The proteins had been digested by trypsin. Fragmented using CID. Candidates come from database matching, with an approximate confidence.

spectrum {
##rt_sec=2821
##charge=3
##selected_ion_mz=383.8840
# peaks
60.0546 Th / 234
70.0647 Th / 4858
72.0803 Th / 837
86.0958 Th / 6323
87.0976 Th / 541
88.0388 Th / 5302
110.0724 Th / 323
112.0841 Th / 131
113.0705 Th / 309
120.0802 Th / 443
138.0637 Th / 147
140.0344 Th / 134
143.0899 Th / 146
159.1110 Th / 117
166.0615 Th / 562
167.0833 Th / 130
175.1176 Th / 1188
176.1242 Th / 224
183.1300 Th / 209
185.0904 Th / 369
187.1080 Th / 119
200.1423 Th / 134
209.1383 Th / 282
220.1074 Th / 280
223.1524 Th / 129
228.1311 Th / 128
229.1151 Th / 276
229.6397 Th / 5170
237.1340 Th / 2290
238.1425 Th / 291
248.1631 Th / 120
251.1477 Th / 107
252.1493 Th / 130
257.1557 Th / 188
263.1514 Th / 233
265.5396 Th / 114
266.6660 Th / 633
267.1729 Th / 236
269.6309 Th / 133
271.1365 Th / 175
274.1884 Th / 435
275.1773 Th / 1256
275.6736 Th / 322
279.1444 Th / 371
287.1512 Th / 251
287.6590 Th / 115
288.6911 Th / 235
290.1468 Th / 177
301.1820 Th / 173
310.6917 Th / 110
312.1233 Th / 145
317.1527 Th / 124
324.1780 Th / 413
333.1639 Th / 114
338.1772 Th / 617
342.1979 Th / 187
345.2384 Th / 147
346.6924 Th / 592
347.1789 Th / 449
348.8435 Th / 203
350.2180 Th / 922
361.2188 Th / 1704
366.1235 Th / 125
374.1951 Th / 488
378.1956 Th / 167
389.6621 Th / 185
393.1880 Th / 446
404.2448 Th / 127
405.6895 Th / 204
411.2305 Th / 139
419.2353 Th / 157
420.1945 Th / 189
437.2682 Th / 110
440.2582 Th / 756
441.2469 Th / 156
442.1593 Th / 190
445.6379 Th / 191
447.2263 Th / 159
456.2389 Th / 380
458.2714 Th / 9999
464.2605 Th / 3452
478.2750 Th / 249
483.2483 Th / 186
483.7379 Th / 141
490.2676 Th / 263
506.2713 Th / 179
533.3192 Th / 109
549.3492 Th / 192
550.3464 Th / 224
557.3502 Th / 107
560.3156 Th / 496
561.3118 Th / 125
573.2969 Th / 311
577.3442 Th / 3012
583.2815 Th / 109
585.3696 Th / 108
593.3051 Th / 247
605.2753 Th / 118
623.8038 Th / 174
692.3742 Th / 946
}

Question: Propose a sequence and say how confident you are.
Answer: VHLNLDPSVR, 0.99

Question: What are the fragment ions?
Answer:
* 70.0647 = imm. P
* 72.0803 = imm. V
* 86.0958 = imm. L/I
* 87.0976 = imm. L/I isotope
* 88.0388 = imm. D
* 110.0724 = imm. H
* 159.1110 = int SV-CO
* 175.1176 = y1
* 185.0904 = int PS
* 187.1080 = int SV
* 209.1383 = a2
* 229.6397 = y4++
* 237.1340 = b2
* 251.1477 = int HL
* 274.1884 = y2
* 287.1512 = y5++
* 338.1772 = b6-NH3++
* 346.6924 = b6++
* 350.2180 = b3
* 361.2188 = y3
* 440.2582 = y4-H2O
* 441.2469 = y4-NH3
* 458.2714 = y4
* 464.2605 = b4
* 478.2750 = int HLNL
* 549.3492 = a5
* 560.3156 = b5-NH3
* 573.2969 = y5
* 577.3442 = b5
* 692.3742 = b6

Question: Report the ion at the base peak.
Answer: The signal at m/z 458.2714 corresponds to y4, namely the last 4 residues (PSVR), charge 1+.

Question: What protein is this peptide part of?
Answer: Large ribosomal subunit protein eL21 (rpl21R, I3R877), residues 40 to 49.

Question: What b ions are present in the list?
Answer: b2, b3, b4, b5 and b6.

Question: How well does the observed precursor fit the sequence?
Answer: From the calculated m/z, 383.8840, an error of 0.0 ppm follows.